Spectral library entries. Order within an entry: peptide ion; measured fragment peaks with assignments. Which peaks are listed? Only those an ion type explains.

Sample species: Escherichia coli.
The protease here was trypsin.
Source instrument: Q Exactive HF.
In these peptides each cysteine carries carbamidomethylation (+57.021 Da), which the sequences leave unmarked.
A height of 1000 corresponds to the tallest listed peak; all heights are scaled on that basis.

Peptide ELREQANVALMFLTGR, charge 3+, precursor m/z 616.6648
<143.118, 35> = int. VA-CO
<171.113, 66> = int. VA
<175.119, 161> = y1
<214.119, 120> = int. NV
<215.139, 90> = a2
<232.140, 116> = y2
<233.166, 66> = int. FL-CO
<245.132, 67> = int. LM
<251.121, 79> = int. MF-CO
<261.160, 36> = int. FL
<279.116, 85> = int. MF
<316.163, 89> = y3-NH3
<333.187, 297> = y3
<412.701, 125> = b7-NH3^2+
<421.211, 247> = b7^2+
<446.272, 488> = y4
<461.741, 109> = b8-H2O^2+
<470.745, 326> = b8^2+
<497.751, 113> = b9-NH3^2+
<506.264, 297> = b9^2+
<562.810, 101> = b10^2+
<593.340, 1000> = y5
<638.326, 103> = b5-H2O
<656.337, 38> = b5
<724.380, 996> = y6
<727.368, 164> = b6
<813.421, 36> = a7
<837.464, 661> = y7
<841.412, 526> = b7
<908.500, 461> = y8
<912.489, 114> = a8
<940.481, 183> = b8
<994.495, 75> = b9-NH3
<1011.520, 451> = b9
<1096.603, 61> = a10
<1124.604, 180> = b10
<1255.647, 65> = b11
How sure: 99%